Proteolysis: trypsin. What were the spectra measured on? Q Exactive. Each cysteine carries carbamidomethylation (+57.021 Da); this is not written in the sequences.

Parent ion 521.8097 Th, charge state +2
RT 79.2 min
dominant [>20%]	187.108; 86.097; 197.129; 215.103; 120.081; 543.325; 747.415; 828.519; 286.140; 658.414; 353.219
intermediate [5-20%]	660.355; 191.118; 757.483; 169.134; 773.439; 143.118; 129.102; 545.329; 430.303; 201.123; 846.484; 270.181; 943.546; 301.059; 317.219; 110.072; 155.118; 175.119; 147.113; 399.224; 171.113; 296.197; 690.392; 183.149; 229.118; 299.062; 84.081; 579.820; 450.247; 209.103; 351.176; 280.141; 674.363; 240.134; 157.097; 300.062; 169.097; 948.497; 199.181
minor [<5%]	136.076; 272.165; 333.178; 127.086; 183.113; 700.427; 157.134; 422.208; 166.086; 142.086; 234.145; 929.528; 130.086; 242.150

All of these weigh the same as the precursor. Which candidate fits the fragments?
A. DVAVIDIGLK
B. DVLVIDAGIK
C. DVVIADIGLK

Option A. Matched b and y ion counts: 9 for A, 4 for B and 6 for C.

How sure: confident, 99%
Fragment assignments: 84.081 -> Imm-K-NH3 | 86.097 -> Imm-L/I | 129.102 -> y1-H2O | 130.086 -> y1-NH3 | 147.113 -> y1 | 187.108 -> a2 | 215.103 -> b2 | 270.181 -> internal VAV | 286.140 -> b3 | 317.219 -> y3 | 399.224 -> internal AVID | 430.303 -> y4 | 545.329 -> y5 | 658.414 -> y6 | 757.483 -> y7 | 828.519 -> y8